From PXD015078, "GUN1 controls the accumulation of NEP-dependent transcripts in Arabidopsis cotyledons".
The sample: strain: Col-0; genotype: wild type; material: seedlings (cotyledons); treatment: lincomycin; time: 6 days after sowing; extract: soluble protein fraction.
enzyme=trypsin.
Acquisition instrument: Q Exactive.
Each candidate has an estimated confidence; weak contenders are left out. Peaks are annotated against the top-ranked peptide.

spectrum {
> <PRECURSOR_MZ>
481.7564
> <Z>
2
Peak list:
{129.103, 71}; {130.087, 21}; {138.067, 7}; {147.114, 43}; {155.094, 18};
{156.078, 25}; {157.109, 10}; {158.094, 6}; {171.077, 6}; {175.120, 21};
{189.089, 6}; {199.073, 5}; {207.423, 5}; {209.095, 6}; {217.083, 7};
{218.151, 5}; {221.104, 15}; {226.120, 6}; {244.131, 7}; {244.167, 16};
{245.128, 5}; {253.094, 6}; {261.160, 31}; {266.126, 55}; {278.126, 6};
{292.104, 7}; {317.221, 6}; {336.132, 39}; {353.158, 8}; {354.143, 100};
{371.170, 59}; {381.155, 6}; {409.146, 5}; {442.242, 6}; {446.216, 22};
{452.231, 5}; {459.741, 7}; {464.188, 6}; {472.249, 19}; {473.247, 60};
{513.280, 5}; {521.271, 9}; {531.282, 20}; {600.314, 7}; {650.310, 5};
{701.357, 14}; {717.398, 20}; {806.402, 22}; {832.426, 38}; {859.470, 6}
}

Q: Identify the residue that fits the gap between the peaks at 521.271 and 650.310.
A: The gap is 129.039, which matches glutamate (E), residue mass 129.043.

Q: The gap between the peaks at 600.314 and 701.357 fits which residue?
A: The match is threonine (T): gap 101.043, residue mass 101.048.

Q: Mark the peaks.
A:
175.120: y1 +R
521.271: y5
650.310: y6 +E
806.402: y8 +GV
442.242: b4
513.280: b5 +A
600.314: b6 +S
701.357: b7 +T
157.109: y1-H2O
158.094: y1-NH3
245.128: y2-NH3
473.247: parent-NH3^2

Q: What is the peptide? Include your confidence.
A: RGVEASTSR, probability 99%

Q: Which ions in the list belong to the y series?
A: y1, y5, y6 and y8.

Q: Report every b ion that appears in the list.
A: b4, b5, b6 and b7.